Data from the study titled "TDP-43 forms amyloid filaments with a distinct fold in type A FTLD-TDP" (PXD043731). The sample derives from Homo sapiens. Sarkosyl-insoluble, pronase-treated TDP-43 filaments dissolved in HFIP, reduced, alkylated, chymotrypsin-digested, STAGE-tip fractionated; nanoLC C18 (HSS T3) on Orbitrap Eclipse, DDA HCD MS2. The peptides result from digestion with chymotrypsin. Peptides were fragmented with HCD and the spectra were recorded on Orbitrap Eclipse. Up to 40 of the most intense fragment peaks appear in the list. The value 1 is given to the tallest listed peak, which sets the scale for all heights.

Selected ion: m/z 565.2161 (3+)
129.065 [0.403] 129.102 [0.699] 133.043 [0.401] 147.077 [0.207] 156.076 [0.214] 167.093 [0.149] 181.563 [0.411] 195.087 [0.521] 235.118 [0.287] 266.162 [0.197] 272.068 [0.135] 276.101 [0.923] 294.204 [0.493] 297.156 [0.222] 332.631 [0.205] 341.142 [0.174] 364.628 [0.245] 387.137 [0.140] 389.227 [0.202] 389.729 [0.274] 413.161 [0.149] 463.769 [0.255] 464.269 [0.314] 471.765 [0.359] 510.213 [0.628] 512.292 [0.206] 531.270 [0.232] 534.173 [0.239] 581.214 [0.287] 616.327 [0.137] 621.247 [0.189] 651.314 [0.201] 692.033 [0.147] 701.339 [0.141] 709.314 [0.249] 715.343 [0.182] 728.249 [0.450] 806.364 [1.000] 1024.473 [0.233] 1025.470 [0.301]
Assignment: GHPC[+57.0215]EM[+15.9949]C[+57.0215]PAQPHPC[+57.0215] (0.99)
PTMs: carbamidomethylation on C4, oxidation on M6, carbamidomethylation on C7 and carbamidomethylation on C14; Molecular formula: C67H100N22O22S4; Calculated monoisotopic mass: 1692.6265 Da; Mass error: -0.0 ppm; Explained intensity: 49%; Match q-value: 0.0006; From protein: Fibrillin-1 (FBN1, P35555); Species: Homo sapiens; Neutral mass: 1692.626 Da; Cleavage: one end was not made by the enzyme
Peaks accounted for: 276.101 is y2+, 413.161 is y3+, 510.213 is y4+, 709.314 is y6+, 806.364 is y7+, 195.087 is b2+, 581.214 is b5+, 728.249 is b6+, 364.628 is b6++, 621.247 is y5-NH3+, 167.093 is a2+, 297.156 is internal PAQ, 387.137 is internal PC[+57.0215]E, 531.270 is internal PAQPH, 534.173 is internal PC[+57.0215]EM[+15.9949], 133.043 is Imm-C(cam)